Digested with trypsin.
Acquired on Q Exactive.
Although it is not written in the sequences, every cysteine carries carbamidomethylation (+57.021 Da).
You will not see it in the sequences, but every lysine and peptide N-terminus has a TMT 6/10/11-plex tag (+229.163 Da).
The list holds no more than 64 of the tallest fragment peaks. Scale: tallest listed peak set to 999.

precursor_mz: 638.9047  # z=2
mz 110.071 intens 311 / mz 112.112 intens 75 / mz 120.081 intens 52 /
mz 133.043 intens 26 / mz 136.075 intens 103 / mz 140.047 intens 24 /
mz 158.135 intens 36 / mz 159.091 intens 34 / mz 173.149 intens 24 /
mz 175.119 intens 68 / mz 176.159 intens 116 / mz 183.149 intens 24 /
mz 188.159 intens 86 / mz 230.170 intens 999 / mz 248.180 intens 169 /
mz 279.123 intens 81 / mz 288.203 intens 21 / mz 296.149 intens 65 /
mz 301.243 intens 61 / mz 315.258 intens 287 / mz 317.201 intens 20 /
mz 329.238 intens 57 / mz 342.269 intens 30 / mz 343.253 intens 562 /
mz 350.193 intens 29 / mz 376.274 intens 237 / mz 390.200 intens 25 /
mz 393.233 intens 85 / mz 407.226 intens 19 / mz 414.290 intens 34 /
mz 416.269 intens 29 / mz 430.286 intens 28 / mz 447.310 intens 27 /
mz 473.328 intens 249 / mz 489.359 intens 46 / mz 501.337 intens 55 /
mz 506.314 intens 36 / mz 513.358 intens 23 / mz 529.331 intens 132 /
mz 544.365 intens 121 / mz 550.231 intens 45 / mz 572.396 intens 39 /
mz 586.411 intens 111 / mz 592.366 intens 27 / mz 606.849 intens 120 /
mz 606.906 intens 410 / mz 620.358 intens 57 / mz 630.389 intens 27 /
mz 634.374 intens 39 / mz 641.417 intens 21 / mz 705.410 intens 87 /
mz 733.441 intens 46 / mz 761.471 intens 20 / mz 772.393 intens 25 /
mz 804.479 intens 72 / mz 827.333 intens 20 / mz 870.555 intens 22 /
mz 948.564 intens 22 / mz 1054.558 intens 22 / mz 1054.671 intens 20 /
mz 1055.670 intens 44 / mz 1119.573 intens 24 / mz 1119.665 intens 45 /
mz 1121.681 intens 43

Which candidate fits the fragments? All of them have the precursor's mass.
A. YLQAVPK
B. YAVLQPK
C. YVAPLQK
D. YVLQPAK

A - YLQAVPK. The b and y ion matches total 8 for A, 4 for B, 2 for C and 5 for D.

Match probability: 98%
Assigned peaks:
tag ion 230.170
y2 473.328
y1 376.274
imm(Y) 136.075
b4 705.410
b1 393.233
b5 804.479
b3 634.374
y3 572.396
b2 506.314
p-NH3(2+) 630.389